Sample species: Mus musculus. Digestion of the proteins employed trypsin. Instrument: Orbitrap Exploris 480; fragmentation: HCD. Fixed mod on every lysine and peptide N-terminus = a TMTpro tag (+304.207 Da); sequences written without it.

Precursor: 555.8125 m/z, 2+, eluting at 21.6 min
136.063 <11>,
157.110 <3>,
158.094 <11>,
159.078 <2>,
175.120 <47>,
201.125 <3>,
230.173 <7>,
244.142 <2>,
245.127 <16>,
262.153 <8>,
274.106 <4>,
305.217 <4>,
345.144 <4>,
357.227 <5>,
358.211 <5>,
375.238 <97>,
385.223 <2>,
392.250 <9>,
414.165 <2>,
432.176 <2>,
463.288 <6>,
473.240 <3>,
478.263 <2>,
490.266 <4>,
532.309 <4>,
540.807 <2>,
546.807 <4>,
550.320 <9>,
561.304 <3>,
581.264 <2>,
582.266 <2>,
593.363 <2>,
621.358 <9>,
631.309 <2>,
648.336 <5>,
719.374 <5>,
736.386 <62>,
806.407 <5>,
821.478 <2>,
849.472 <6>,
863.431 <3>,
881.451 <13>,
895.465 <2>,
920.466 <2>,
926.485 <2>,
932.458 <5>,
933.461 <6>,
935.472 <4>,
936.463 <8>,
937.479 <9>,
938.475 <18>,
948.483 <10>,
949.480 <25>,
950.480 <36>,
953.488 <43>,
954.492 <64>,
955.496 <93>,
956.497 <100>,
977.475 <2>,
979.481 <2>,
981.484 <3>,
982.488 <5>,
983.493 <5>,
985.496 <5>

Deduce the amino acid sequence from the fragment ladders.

The neutral mass of the precursor (m/z 555.8125, 2+) is 1109.610 Da.

y ladder as read from the C-terminus, with water plus a proton (19.018) as the base:
y1 175.120: +156.102 = R
y2 262.153: +87.033 = S
y3 375.238: +113.085 = L/I
y4 490.266: +115.028 = D
y5 561.304: +71.038 = A
y6 648.336: +87.032 = S
y7 719.374: +71.038 = A
MH+ - last y ion: 391.24 = S with the terminal +304.21

b-ion series, N-terminus onward, starting at 1.007 (a proton):
b1 392.250: +391.243 = S with the terminal +304.21
b2 463.288: +71.038 = A
b3 550.320: +87.032 = S
b4 621.358: +71.038 = A
b5 736.386: +115.028 = D
b6 849.472: +113.086 = L/I
From the last b ion up to MH+ less water: 243.14 = a gap that fits R + S (order open)

The peptide matched here is SASADLSR; its mass is calculated as 1109.600 Da. The mass differences alone cannot distinguish L from I.

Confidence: 99%
Peak labels:
175.120	y1
262.153	y2
375.238	y3
490.266	y4
561.304	y5
648.336	y6
719.374	y7
392.250	b1
463.288	b2
550.320	b3
621.358	b4
736.386	b5
849.472	b6
157.110	y1-H2O
158.094	y1-NH3
244.142	y2-H2O
245.127	y2-NH3
357.227	y3-H2O
358.211	y3-NH3
473.240	y4-NH3
631.309	y6-NH3
532.309	b3-H2O
593.363	a4
821.478	a6
546.807	precursor-H2O++
274.106	SAD internal
345.144	ASAD internal
305.217	tag ion